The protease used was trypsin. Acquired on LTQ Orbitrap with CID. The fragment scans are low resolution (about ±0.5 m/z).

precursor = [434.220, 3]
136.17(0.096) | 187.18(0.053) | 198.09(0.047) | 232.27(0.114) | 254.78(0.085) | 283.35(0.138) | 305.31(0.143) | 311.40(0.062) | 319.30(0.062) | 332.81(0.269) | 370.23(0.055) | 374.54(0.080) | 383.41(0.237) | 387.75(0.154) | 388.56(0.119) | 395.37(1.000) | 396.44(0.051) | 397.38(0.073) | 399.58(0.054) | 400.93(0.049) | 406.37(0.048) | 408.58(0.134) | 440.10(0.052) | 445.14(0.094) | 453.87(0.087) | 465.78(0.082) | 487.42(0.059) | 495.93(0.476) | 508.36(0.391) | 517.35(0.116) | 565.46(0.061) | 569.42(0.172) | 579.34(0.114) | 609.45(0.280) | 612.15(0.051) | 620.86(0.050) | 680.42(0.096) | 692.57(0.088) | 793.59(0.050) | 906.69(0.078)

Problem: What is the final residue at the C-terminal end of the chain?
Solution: The residue is arginine (R).

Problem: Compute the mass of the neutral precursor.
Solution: Taking the proton mass 1.00728 off the m/z and then multiplying by 3 gives 1299.638 Da.

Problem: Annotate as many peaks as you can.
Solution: 136.17 = immonium Y; 232.27 = y2; 254.78 = y4++; 305.31 = b5++; 395.37 = y3; 396.44 = y3 isotope; 397.38 = b7++; 445.14 = b8-H2O++; 453.87 = b8++; 508.36 = y4; 579.34 = y5; 609.45 = b5; 692.57 = y6; 793.59 = b7; 906.69 = b8

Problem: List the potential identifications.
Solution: NAYIM(+15.99)IAIYGR (secure, 98%)

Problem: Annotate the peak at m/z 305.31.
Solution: It is b5++ at m/z 305.31: the first 5 residues (NAYIM), charge 2+.

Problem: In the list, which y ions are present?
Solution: y2, y3, y4, y5 and y6.

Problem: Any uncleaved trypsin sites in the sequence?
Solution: None.

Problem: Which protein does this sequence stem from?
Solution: Choline transporter-like protein 5 (SLC44A5, Q8NCS7), residues 572 to 582.